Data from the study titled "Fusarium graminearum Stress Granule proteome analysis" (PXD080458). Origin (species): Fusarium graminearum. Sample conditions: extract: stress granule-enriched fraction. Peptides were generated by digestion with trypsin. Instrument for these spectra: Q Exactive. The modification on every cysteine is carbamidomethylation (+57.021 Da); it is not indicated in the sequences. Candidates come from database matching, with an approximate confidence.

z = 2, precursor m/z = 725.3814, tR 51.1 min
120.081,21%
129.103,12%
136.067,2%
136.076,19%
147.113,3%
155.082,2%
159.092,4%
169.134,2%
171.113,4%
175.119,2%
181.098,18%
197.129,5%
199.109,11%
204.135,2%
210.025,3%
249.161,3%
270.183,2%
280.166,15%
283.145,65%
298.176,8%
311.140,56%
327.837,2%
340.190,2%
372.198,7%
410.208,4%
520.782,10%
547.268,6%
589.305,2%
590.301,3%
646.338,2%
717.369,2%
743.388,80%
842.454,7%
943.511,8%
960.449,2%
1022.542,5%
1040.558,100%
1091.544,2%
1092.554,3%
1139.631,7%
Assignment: FYVPTVPVGSPMR, probability 99%
Modified residues: none
Monoisotopic mass: 1448.7486 Da
Precursor mass error: -0.2 ppm
Share of listed intensity explained: 90%
Source protein: Dehydrogenase FUB6 (FUG_LOCUS211466, A0A2H3GU77)
Location: 70-82
Measured neutral mass: 1448.748 Da
Order not shown by the fragments: F1-Y2, G9-M12
Labelled peaks: 1040.558 y10 | 743.388 y7 | 283.145 a2 | 311.140 b2 | 120.081 imm(F) | 136.076 imm(Y) | 181.098 int(PT-H2O) | 280.166 int(VPT-H2O) | 199.109 int(PT) | 520.782 y10++ | 298.176 int(VPT) | 943.511 y9 | 842.454 y8 | 1139.631 y11 | 372.198 y7++ | 547.268 y5 | 1022.542 y10-H2O | 197.129 int(VP) | 171.113 int(PT-CO) | 410.208 b3 | 590.301 b5-H2O | 169.134 int(VP-CO) | 175.119 y1 | 646.338 y6